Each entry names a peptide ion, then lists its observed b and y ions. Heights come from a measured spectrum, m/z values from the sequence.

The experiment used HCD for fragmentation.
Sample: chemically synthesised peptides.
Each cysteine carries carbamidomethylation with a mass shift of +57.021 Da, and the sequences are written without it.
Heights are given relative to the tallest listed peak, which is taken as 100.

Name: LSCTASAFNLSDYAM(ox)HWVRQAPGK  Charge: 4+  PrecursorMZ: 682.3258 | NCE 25
m/z 147.11 intensiteit 15 <y_1>
m/z 201.12 intensiteit 40 <b_2>
m/z 204.13 intensiteit 5 <y_2>
m/z 301.19 intensiteit 12 <y_3>
m/z 361.15 intensiteit 5 <b_3>
m/z 554.60 intensiteit 11 <y_14^3>
m/z 592.29 intensiteit 19 <y_15^3>
m/z 613.32 intensiteit 7 <y_10^2>
m/z 630.31 intensiteit 22 <y_16^3>
m/z 648.84 intensiteit 12 <y_11^2>
m/z 679.33 intensiteit 20 <y_17^3>
m/z 691.31 intensiteit 14 <b_7>
m/z 703.01 intensiteit 5 <y_18^3>
m/z 730.37 intensiteit 28 <y_12^2>
m/z 732.02 intensiteit 20 <y_19^3>
m/z 755.70 intensiteit 18 <y_20^3>
m/z 787.88 intensiteit 38 <y_13^2>
m/z 789.38 intensiteit 30 <y_21^3>
m/z 831.40 intensiteit 100 <y_14^2>
m/z 838.38 intensiteit 21 <b_8>
m/z 842.73 intensiteit 23 <y_22^3>
m/z 871.74 intensiteit 8 <y_23^3>
m/z 887.94 intensiteit 30 <y_15^2>
m/z 944.96 intensiteit 27 <y_16^2>
m/z 952.42 intensiteit 15 <b_9>
m/z 1018.49 intensiteit 16 <y_17^2>
m/z 1097.53 intensiteit 7 <y_19^2>
m/z 1133.05 intensiteit 8 <y_20^2>

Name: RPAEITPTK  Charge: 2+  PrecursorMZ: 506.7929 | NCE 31
m/z 147.11 intensiteit 33 <y_1>
m/z 248.16 intensiteit 10 <y_2>
m/z 254.16 intensiteit 2 <b_2>
m/z 284.17 intensiteit 1 <b_5^2>
m/z 325.20 intensiteit 1 <b_3>
m/z 334.69 intensiteit 9 <b_6^2>
m/z 345.21 intensiteit 53 <y_3>
m/z 383.22 intensiteit 2 <b_7^2>
m/z 428.74 intensiteit 3 <y_8^2>
m/z 433.74 intensiteit 2 <b_8^2>
m/z 446.26 intensiteit 6 <y_4>
m/z 454.24 intensiteit 15 <b_4>
m/z 559.34 intensiteit 2 <y_5>
m/z 567.32 intensiteit 19 <b_5>
m/z 668.37 intensiteit 100 <b_6>
m/z 688.39 intensiteit 1 <y_6>
m/z 759.42 intensiteit 1 <y_7>
m/z 856.48 intensiteit 10 <y_8>
m/z 866.47 intensiteit 32 <b_8>

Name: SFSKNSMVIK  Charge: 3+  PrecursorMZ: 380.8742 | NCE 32
m/z 147.11 intensiteit 100 <y_1>
m/z 235.11 intensiteit 10 <b_2>
m/z 260.20 intensiteit 60 <y_2>
m/z 359.27 intensiteit 14 <y_3>
m/z 410.24 intensiteit 5 <y_7^2>
m/z 450.23 intensiteit 2 <b_4>
m/z 453.76 intensiteit 9 <y_8^2>
m/z 490.31 intensiteit 9 <y_4>
m/z 527.29 intensiteit 4 <y_9^2>
m/z 564.28 intensiteit 3 <b_5>
m/z 577.34 intensiteit 9 <y_5>
m/z 651.31 intensiteit 3 <b_6>
m/z 691.38 intensiteit 29 <y_6>
m/z 819.48 intensiteit 2 <y_7>
m/z 906.51 intensiteit 2 <y_8>

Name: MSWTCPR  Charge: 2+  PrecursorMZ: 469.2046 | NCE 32
m/z 175.12 intensiteit 16 <y_1>
m/z 219.08 intensiteit 12 <b_2>
m/z 272.17 intensiteit 16 <y_2>
m/z 360.17 intensiteit 3 <y_5^2>
m/z 405.16 intensiteit 1 <b_3>
m/z 432.20 intensiteit 23 <y_3>
m/z 533.25 intensiteit 100 <y_4>
m/z 719.33 intensiteit 81 <y_5>
m/z 806.36 intensiteit 83 <y_6>

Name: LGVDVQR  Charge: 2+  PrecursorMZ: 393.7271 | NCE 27
m/z 171.11 intensiteit 15 <b_2>
m/z 175.12 intensiteit 5 <y_1>
m/z 270.18 intensiteit 2 <b_3>
m/z 303.18 intensiteit 6 <y_2>
m/z 308.67 intensiteit 3 <y_5^2>
m/z 337.19 intensiteit 1 <y_6^2>
m/z 385.21 intensiteit 4 <b_4>
m/z 402.25 intensiteit 23 <y_3>
m/z 517.27 intensiteit 55 <y_4>
m/z 616.34 intensiteit 31 <y_5>
m/z 673.36 intensiteit 100 <y_6>

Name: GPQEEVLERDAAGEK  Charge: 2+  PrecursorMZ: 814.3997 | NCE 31
m/z 147.11 intensiteit 61 <y_1>
m/z 155.08 intensiteit 30 <b_2>
m/z 276.16 intensiteit 18 <y_2>
m/z 283.14 intensiteit 40 <b_3>
m/z 333.18 intensiteit 86 <y_3>
m/z 404.21 intensiteit 51 <y_4>
m/z 412.18 intensiteit 36 <b_4>
m/z 475.25 intensiteit 66 <y_5>
m/z 541.23 intensiteit 34 <b_5>
m/z 590.28 intensiteit 17 <y_6>
m/z 608.81 intensiteit 15 <y_11^2>
m/z 612.80 intensiteit 13 <b_11^2>
m/z 640.29 intensiteit 21 <b_6>
m/z 673.33 intensiteit 21 <y_12^2>
m/z 737.36 intensiteit 19 <y_13^2>
m/z 741.35 intensiteit 17 <b_14^2>
m/z 746.38 intensiteit 44 <y_7>
m/z 753.38 intensiteit 12 <b_7>
m/z 785.89 intensiteit 52 <y_14^2>
m/z 875.42 intensiteit 61 <y_8>
m/z 882.42 intensiteit 8 <b_8>
m/z 988.51 intensiteit 100 <y_9>
m/z 1038.52 intensiteit 14 <b_9>
m/z 1087.57 intensiteit 81 <y_10>
m/z 1153.55 intensiteit 66 <b_10>
m/z 1216.62 intensiteit 82 <y_11>
m/z 1224.59 intensiteit 42 <b_11>
m/z 1295.62 intensiteit 60 <b_12>
m/z 1345.66 intensiteit 62 <y_12>
m/z 1352.64 intensiteit 27 <b_13>
m/z 1473.72 intensiteit 23 <y_13>
m/z 1481.69 intensiteit 58 <b_14>

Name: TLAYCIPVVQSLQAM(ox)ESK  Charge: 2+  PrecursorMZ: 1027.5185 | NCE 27
m/z 147.11 intensiteit 1 <y_1>
m/z 215.14 intensiteit 5 <b_2>
m/z 286.18 intensiteit 12 <b_3>
m/z 363.19 intensiteit 1 <y_3>
m/z 449.24 intensiteit 4 <b_4>
m/z 510.22 intensiteit 2 <y_4>
m/z 581.26 intensiteit 7 <y_5>
m/z 609.27 intensiteit 10 <b_5>
m/z 666.85 intensiteit 6 <y_12^2>
m/z 709.32 intensiteit 4 <y_6>
m/z 722.35 intensiteit 9 <b_6>
m/z 723.39 intensiteit 3 <y_13^2>
m/z 803.40 intensiteit 1 <y_14^2>
m/z 822.40 intensiteit 2 <y_7>
m/z 884.93 intensiteit 2 <y_15^2>
m/z 909.43 intensiteit 6 <y_8>
m/z 918.48 intensiteit 1 <b_8>
m/z 920.45 intensiteit 1 <y_16^2>
m/z 1017.54 intensiteit 1 <b_9>
m/z 1037.49 intensiteit 9 <y_9>
m/z 1136.56 intensiteit 8 <y_10>
m/z 1235.63 intensiteit 2 <y_11>
m/z 1332.68 intensiteit 100 <y_12>
m/z 1445.77 intensiteit 8 <y_13>
m/z 1473.78 intensiteit 1 <b_13>
m/z 1605.80 intensiteit 7 <y_14>
m/z 1768.86 intensiteit 1 <y_15>

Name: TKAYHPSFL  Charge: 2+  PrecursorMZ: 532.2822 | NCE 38
m/z 132.10 intensiteit 26 <y_1>
m/z 230.15 intensiteit 38 <b_2>
m/z 279.17 intensiteit 98 <y_2>
m/z 301.19 intensiteit 15 <b_3>
m/z 366.20 intensiteit 15 <y_3>
m/z 393.20 intensiteit 11 <b_7^2>
m/z 463.26 intensiteit 100 <y_4>
m/z 464.25 intensiteit 24 <b_4>
m/z 481.76 intensiteit 4 <y_8^2>
m/z 600.31 intensiteit 21 <y_5>
m/z 601.31 intensiteit 91 <b_5>
m/z 763.38 intensiteit 8 <y_6>
m/z 785.39 intensiteit 7 <b_7>
m/z 834.41 intensiteit 43 <y_7>
m/z 962.51 intensiteit 4 <y_8>

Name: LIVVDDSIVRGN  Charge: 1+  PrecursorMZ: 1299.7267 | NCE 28
m/z 326.24 intensiteit 3 <b_3>
m/z 445.25 intensiteit 3 <y_4>
m/z 645.37 intensiteit 100 <y_6>
m/z 742.40 intensiteit 5 <b_7>
m/z 760.39 intensiteit 65 <y_7>
m/z 855.48 intensiteit 4 <b_8>
m/z 875.42 intensiteit 4 <y_8>
m/z 954.55 intensiteit 3 <b_9>
m/z 1110.65 intensiteit 20 <b_10>
m/z 1167.67 intensiteit 8 <b_11>